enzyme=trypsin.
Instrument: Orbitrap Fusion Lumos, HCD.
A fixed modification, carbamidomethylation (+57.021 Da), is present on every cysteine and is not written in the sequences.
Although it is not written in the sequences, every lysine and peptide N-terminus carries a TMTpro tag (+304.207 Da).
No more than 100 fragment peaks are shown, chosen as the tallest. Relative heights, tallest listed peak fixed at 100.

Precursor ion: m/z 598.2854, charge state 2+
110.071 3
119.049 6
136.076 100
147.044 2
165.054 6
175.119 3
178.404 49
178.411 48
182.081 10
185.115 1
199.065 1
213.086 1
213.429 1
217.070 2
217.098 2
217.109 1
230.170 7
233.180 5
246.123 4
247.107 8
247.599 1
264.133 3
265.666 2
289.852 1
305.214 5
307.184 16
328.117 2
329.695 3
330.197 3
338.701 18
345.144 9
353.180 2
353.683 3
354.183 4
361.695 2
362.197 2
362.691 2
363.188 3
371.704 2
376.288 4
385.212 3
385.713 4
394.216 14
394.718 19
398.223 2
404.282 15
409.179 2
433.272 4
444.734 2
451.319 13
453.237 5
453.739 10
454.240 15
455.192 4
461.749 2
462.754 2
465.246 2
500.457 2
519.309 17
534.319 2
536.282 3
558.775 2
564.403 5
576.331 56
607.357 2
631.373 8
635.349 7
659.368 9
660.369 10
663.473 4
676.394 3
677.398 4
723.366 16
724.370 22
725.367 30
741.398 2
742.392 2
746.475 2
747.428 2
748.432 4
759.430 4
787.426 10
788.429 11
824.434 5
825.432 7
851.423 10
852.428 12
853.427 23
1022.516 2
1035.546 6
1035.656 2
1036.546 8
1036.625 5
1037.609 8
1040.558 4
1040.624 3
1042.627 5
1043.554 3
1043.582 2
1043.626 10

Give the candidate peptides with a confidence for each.
  VDGM[Oxidation]QYY (0.99)

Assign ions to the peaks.
- 136.08: imm. Y
- 182.08: y1
- 305.21: cleaved tag
- 345.14: y2
- 376.29: a1
- 404.28: b1
- 455.19: y3-H2O
- 519.31: b2
- 576.33: b3
- 659.37: b4-CH4SO
- 723.37: b4
- 787.43: b5-CH4SO
- 851.42: b5